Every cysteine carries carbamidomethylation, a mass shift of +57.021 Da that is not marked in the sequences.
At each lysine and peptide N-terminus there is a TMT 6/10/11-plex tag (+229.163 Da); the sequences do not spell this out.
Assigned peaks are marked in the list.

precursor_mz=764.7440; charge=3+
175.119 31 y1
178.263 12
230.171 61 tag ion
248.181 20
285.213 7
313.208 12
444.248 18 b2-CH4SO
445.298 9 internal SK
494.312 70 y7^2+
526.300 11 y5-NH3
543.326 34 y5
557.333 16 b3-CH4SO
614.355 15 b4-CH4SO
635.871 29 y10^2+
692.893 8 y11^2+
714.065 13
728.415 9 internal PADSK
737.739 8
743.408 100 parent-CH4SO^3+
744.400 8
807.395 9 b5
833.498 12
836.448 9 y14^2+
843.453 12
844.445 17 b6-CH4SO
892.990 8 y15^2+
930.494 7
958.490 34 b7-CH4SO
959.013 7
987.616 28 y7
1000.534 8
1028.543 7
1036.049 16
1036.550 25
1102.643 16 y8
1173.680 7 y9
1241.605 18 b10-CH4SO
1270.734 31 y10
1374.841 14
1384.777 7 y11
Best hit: M[+15.9949]MLGETNPADSKPGTIR
Probability correct: 55%
Next best: MM[+15.9949]LGETNPADSKPGTIR, 45%
From protein: Nucleoside diphosphate kinase (LOC100765627, G3HBD3) | Location: 89-105 | Protein's organism: Cricetulus griseus | Neutral mass: 2291.210 Da

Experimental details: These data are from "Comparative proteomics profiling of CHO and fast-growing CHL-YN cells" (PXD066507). The sample derives from Cricetulus griseus. The sample: tmt channels: CHO-K1-IgG cells, CHL-YN-IgG cells, lung tissue (triplicates); fraction: 24. The peptides result from digestion with trypsin. For these measurements the instrument was Orbitrap Fusion Lumos and fragmentation was done by HCD.